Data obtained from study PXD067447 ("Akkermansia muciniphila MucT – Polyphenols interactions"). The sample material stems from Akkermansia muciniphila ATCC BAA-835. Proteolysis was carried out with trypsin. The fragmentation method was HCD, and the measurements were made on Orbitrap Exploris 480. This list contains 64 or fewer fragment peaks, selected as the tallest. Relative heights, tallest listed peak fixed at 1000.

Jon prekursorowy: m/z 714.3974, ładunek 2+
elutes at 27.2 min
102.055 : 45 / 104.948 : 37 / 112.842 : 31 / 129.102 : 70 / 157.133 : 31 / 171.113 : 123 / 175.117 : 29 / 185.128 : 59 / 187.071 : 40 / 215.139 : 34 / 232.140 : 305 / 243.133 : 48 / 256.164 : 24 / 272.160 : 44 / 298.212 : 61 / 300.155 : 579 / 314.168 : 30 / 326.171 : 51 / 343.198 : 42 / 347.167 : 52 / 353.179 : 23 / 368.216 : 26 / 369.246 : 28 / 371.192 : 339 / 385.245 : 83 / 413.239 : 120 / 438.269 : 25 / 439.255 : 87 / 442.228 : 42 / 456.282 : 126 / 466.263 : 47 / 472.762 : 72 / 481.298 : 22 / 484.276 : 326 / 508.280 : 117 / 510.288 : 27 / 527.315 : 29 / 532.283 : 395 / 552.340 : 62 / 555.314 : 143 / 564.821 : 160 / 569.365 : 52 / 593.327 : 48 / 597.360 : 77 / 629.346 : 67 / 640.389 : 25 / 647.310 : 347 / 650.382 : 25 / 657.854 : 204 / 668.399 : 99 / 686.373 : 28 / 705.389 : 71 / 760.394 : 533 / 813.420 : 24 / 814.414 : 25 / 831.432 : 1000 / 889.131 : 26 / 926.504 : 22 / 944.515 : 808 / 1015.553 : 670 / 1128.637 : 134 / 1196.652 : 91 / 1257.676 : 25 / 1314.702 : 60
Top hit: IGELALALDGKDGR [99%]
Mods: none
Elemental formula: C61H106N18O21
Monoisotopic mass: 1426.7780 Da
Source protein: Sel1 domain protein repeat-containing protein (Amuc_2163, B2UPU2)
Neutral mass: 1426.780 Da
Stretches of unproven order: G10-K11
What each peak is: {"y8": 831.432, "y9": 944.515, "y10": 1015.553, "b3": 300.155, "y7": 760.394, "y5": 532.283, "y6": 647.310, "int(GELA)": 371.192, "b5": 484.276, "y2": 232.140, "y13(2+)": 657.854, "y11(2+)": 564.821, "y11": 1128.637, "a5": 456.282, "b2": 171.113, "b4": 413.239, "y10(2+)": 508.280, "b7": 668.399, "b12": 1196.652, "a4": 385.245, "b6": 597.360, "y9(2+)": 472.762, "prec-H2O(2+)": 705.389, "y12(2+)": 629.346, "int(LAL)": 298.212, "y13": 1314.702, "int(LA)": 185.128, "a6": 569.365, "y3": 347.167, "int(EL)": 243.133, "b5-H2O": 466.263, "E immonium": 102.055, "a3": 272.160, "int(GE)": 187.071, "int(EL-CO)": 215.139, "int(LA-CO)": 157.133, "int(ELA)": 314.168, "y1": 175.117, "y12": 1257.676, "b7-H2O": 650.382, "int(ALA)": 256.164, "y8-H2O": 813.420, "y9-H2O": 926.504}